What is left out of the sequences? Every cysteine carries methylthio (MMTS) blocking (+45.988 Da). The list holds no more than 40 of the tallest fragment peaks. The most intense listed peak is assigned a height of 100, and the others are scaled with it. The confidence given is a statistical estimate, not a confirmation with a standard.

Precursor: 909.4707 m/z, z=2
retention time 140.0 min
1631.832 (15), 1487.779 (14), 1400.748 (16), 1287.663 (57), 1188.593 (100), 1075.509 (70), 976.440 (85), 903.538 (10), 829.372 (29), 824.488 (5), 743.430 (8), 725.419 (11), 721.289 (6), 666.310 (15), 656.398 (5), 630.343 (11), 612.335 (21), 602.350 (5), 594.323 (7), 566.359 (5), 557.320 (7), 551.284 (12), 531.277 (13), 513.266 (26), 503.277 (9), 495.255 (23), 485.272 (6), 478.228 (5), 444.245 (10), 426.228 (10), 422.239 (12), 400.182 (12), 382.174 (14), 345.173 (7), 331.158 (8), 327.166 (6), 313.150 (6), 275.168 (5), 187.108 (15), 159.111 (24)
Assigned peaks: a2 (159.111) | b2 (187.108) | y2 (275.168) | b4-18 (313.150) | b4 (331.158) | b5-18 (400.182) | y3 (422.239) | b6-18 (513.266) | b6 (531.277) | y4 (551.284) | a7 (602.350) | b7-18 (612.335) | b7 (630.343) | y5 (666.310) | b8-18 (725.419) | b8 (743.430) | b9-18 (824.488) | y6 (829.372) | y7 (976.440) | y8 (1075.509) | y9 (1188.593) | y10 (1287.663) | y11 (1400.748) | y12 (1487.779) | y14 (1631.832)
Matches:
1. SVGSSLVLVFYDEFQK (0.99)
Modified residues: none | Error: +1.2 ppm | Bond coverage: 12 of 15

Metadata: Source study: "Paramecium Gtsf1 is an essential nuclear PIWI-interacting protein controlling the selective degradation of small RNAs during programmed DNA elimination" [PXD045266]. The sample was taken from Paramecium triaurelia. Recorded for this sample: strain: 51; material: whole cells; time: about 1.5 h before onset of autogamy; extract: anti-FLAG immunoprecipitation. Proteins were proteolysed with trypsin. Acquisition was done on LTQ Orbitrap Elite.